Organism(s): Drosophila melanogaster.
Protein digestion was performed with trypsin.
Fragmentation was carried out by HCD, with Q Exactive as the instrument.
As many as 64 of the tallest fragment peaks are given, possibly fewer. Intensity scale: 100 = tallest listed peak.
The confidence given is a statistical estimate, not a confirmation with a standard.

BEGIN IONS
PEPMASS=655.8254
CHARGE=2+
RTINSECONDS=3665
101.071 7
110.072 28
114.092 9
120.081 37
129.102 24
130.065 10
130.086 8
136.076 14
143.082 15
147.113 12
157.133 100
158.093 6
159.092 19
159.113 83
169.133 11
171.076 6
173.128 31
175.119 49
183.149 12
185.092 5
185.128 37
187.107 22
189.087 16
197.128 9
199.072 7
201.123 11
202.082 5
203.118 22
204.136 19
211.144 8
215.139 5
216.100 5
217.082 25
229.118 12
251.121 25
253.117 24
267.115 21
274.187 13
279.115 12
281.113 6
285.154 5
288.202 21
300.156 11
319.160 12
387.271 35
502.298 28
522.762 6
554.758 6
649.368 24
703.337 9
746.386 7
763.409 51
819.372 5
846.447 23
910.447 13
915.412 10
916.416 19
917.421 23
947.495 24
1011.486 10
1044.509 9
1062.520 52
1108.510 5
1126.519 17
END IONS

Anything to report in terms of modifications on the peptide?
Yes. Modification entry: oxidation on M5.

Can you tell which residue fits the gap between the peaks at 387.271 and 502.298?
Peak-to-peak difference 115.027; matches aspartate (D), residue mass 115.027.

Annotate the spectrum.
[(175.12, "y1 +R"), (274.19, "y2 +V"), (387.27, "y3 +L"), (502.30, "y4 +D"), (649.37, "y5 +F"), (763.41, "y6 +N"), (910.45, "y7 +M[Oxidation]"), (1011.49, "y8 +T"), (1126.52, "y9 +D"), (185.13, "b2 +AL"), (300.16, "b3 +D"), (158.09, "y1-NH3"), (746.39, "y6-NH3"), (846.45, "y7-CH4SO"), (947.50, "y8-CH4SO"), (1062.52, "y9-CH4SO"), (1108.51, "y9-H2O"), (554.76, "y9-H2O^2"), (157.13, "a2"), (120.08, "F immonium")]

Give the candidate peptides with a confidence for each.
ALDTM[Oxidation]NFDLVR (almost certain, 99%)

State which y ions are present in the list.
y1, y2, y3, y4, y5, y6, y7, y8 and y9.

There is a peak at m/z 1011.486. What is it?
m/z: 1011.486 | Ion: y8 | Description: the last 8 residues (TMNFDLVR), charge 1+

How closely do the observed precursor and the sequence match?
The deviation from the calculated m/z of 655.8241 is +2.0 ppm.

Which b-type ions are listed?
b2 and b3.